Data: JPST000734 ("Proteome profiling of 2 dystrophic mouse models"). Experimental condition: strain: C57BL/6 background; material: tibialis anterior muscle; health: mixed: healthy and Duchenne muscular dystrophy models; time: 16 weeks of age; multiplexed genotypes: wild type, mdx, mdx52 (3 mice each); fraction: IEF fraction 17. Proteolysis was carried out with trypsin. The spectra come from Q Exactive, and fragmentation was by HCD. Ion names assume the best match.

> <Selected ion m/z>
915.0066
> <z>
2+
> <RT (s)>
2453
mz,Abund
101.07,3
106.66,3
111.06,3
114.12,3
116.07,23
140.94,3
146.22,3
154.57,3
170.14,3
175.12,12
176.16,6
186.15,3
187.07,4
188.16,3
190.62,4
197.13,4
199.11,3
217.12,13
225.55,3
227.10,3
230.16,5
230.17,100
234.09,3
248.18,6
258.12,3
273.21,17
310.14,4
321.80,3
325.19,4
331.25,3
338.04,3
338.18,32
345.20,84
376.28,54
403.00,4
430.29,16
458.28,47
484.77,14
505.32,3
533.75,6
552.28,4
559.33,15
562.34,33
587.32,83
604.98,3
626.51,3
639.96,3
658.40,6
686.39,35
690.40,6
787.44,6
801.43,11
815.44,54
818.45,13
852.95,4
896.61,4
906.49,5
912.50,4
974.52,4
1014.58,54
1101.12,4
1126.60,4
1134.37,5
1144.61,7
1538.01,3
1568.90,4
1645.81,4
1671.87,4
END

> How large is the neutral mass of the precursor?
Using (m/z − 1.00728) × 2, the mass is 1827.999 Da.

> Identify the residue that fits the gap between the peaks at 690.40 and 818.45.
Between the peaks lies a gap of 128.05, matching glutamine (Q), for which the residue mass is 128.06.

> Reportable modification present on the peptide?
Yes. The peptide carries the following: a TMT 6/10/11-plex tag on the N-terminus and a TMT 6/10/11-plex tag on K12.

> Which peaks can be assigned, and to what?
immonium Q = 101.07, internal GE = 187.07, internal PV = 197.13, internal EP-CO = 199.11, internal EP = 227.10, tag ion = 230.17, internal PVQ = 325.19, b1 = 345.20, y1 = 376.28, a2 = 430.29, b2 = 458.28, y2 = 505.32, a3 = 559.33, y3 = 562.34, b3 = 587.32, a4 = 658.40, b4 = 686.39, y4 = 690.40, a5 = 787.44, y5-NH3 = 801.43, b5 = 815.44, y5 = 818.45, precursor-NH3^2 = 906.49, y7 = 1014.58, y8-NH3 = 1126.60

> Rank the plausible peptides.
  (tmt)-DIEVEPVQQGEK(tmt) (prob. 99%)

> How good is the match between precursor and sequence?
Compared with the calculated m/z (915.0065), the error amounts to +0.1 ppm.

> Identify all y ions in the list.
y1, y2, y3, y4, y5 and y7.

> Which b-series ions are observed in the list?
b1, b2, b3, b4 and b5.